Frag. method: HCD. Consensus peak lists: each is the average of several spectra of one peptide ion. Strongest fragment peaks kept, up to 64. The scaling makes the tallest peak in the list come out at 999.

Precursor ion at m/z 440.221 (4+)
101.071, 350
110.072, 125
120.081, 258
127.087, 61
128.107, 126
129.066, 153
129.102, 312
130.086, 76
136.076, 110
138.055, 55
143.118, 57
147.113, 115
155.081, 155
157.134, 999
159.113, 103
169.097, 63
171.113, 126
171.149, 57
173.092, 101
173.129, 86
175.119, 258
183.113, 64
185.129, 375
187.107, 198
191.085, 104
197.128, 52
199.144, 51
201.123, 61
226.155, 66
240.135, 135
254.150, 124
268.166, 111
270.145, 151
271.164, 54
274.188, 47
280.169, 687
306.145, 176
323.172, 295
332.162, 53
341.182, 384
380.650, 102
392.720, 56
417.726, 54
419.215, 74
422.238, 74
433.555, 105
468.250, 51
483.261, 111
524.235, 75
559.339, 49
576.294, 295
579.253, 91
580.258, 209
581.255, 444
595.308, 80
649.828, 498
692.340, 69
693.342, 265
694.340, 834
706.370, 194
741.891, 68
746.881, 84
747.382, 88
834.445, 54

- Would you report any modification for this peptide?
  Yes. The peptide carries the following: oxidation on M3.

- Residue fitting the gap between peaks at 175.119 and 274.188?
  The difference is 99.069, which corresponds to valine (V), residue mass 99.068.

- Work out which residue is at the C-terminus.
  Arginine (R)

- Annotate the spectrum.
  175.119 (y1 +R); 274.188 (y2 +V); 280.169 (y4²⁺ +ER); 419.215 (y6²⁺ +YD); 483.261 (y7²⁺ +K); 576.294 (y9²⁺ +GE); 649.828 (y10²⁺ +F); 433.555 (y10³⁺); 706.370 (y11²⁺ +L); 741.891 (y12²⁺ +A); 129.066 (b2 +GA); 271.164 (y4-H2O²⁺); 101.071 (a2); 332.162 (internal-M(+15.99)AL); 120.081 (imm(F)); 136.076 (imm(Y))

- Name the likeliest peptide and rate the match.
  GAM(+15.99)ALFGEKYDERVR
Assignment confidence: 99%

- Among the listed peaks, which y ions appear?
  y1, y2, y4, y6, y7, y9, y10, y11 and y12.

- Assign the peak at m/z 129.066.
  m/z 129.066 = b2; the first 2 residues (GA), charge 1+.

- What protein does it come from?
  Alanine--tRNA ligase (alaS, P00957), residues 640 to 654.